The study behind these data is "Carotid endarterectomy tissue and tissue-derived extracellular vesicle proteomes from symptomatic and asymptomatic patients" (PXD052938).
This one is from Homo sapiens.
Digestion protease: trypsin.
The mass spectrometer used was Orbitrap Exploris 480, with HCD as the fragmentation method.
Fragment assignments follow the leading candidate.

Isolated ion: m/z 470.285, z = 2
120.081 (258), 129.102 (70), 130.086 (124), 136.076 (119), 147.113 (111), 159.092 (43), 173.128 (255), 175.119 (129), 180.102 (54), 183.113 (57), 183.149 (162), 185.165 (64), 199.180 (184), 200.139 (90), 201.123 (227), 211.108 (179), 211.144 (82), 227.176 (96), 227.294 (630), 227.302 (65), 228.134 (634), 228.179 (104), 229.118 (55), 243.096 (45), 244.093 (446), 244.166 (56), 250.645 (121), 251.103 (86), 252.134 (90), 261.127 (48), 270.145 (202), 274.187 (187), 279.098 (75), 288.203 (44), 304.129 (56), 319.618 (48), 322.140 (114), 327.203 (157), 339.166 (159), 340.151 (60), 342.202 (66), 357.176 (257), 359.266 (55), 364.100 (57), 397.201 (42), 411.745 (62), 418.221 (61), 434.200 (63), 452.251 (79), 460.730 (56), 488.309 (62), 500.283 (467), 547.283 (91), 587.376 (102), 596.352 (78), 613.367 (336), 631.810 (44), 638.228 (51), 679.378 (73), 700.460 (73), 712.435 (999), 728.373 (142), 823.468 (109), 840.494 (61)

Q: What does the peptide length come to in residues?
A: Its length is 8 residues.

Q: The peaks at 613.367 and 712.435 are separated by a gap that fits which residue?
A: The gap equals 99.068 and corresponds to valine (V), which has a residue mass of 99.068.

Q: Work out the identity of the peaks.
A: 175.12 y1 +R, 274.19 y2 +V, 500.28 y4 +PE, 250.65 y4²⁺, 613.37 y5 +L, 712.44 y6 +V, 840.49 y7 +Q, 228.13 b2 +VQ, 327.20 b3 +V, 823.47 y7-NH3, 411.75 y7-H2O²⁺, 211.11 b2-NH3, 200.14 a2

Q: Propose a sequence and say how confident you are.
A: VQVLPEVR
Reliability: high

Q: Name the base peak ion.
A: mz=712.435; ion=y6; description=the last 6 residues (VLPEVR), charge 1+

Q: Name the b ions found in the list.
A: b2 and b3.